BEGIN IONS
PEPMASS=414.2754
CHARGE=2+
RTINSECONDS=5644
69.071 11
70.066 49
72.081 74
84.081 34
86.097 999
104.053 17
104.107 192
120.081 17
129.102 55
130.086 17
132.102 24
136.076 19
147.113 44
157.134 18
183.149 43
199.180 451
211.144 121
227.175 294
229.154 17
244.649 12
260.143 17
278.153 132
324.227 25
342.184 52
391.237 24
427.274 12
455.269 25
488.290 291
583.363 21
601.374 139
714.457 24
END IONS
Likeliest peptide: LLIPLMK (very strong, 99%)
Formula: C40H74N8O8S
Theoretical neutral mass: 826.5350 Da
Precursor mass error: +1.5 ppm
Intensity explained: 88%
Bonds covered: 6 of 6
Source protein: NADH dehydrogenase [ubiquinone] 1 beta subcomplex subunit 7 (NEMVEDRAFT_v1g232250, A7RTS0)
Residues: 31-37
Observed mass: 826.536 Da
Peptide ends: one end was not made by the enzyme
Residues the ladder does not order: none
Fragment annotation:
m/z 147.113: y1 +K
m/z 278.153: y2 +M
m/z 391.237: y3 +L
m/z 488.290: y4 +P
m/z 244.649: y4++
m/z 601.374: y5 +I
m/z 714.457: y6 +L
m/z 227.175: b2 +LL
m/z 129.102: y1-H2O
m/z 130.086: y1-NH3
m/z 260.143: y2-H2O
m/z 199.180: a2
m/z 183.149: internal IP-CO
m/z 211.144: internal IP
m/z 324.227: internal LIP
m/z 342.184: internal PLM
m/z 455.269: internal IPLM
m/z 70.066: Imm-P
m/z 84.081: Imm-K-NH3
m/z 86.097: Imm-L/I
m/z 104.053: Imm-M

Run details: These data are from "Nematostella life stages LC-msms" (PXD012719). Organism: Nematostella vectensis. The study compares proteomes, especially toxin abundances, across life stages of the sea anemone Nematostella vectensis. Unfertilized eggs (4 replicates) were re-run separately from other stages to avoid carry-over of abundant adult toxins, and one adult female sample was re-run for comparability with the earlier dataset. Peptides were produced with trypsin as the protease. MS instrument: Q Exactive | fragmentation: HCD.